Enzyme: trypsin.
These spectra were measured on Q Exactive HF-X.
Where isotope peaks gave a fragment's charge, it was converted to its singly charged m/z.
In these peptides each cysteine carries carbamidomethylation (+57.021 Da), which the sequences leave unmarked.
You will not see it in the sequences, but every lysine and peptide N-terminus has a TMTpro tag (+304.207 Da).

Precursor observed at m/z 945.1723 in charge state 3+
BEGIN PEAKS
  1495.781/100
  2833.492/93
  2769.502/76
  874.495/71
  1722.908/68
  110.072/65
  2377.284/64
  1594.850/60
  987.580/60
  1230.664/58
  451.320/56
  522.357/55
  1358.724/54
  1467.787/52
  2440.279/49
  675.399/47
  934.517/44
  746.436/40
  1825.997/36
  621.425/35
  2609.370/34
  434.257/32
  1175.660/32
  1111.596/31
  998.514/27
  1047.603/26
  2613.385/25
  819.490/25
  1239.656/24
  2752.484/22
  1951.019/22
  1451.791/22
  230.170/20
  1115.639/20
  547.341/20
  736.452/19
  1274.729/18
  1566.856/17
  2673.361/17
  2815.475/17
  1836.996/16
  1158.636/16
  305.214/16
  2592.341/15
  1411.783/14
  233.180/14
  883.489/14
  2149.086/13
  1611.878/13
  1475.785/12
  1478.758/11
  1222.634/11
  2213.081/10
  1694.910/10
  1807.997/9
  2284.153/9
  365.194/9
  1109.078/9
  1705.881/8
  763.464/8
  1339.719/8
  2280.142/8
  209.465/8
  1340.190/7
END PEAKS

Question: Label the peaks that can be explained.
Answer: 451.320 is y1 | 522.357 is y2 | 621.425 is y3 | 736.452 is y4 | 883.489 is y5 | 998.514 is y6 | 1111.596 is y7 | 1239.656 is y8 | 1475.785 is y10 | 434.257 is b1 | 547.341 is b2 | 675.399 is b3 | 746.436 is b4 | 874.495 is b5 | 987.580 is b6 | 1115.639 is b7 | 1230.664 is b8 | 1358.724 is b9 | 1495.781 is b10 | 1594.850 is b11 | 1722.908 is b12 | 1951.019 is b14 | 2213.081 is b16 | 819.490 is y5-CH4SO | 934.517 is y6-CH4SO | 1047.603 is y7-CH4SO | 1175.660 is y8-CH4SO | 1222.634 is y8-NH3 | 1274.729 is y9-CH4SO | 1411.783 is y10-CH4SO | 1478.758 is b10-NH3 | 1705.881 is b12-NH3 | 2149.086 is b16-CH4SO | 1467.787 is a10 | 1566.856 is a11 | 1694.910 is a12 | 2833.492 is precursor | 365.194 is int(QHV) | 110.072 is immonium H | 305.214 is intact tag

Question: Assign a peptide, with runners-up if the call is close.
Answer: ELQAQIQDQHVQIDM(ox)DVAK (almost certain)

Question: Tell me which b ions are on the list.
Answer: b1, b2, b3, b4, b5, b6, b7, b8, b9, b10, b11, b12, b14 and b16.

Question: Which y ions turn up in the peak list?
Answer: y1, y2, y3, y4, y5, y6, y7, y8 and y10.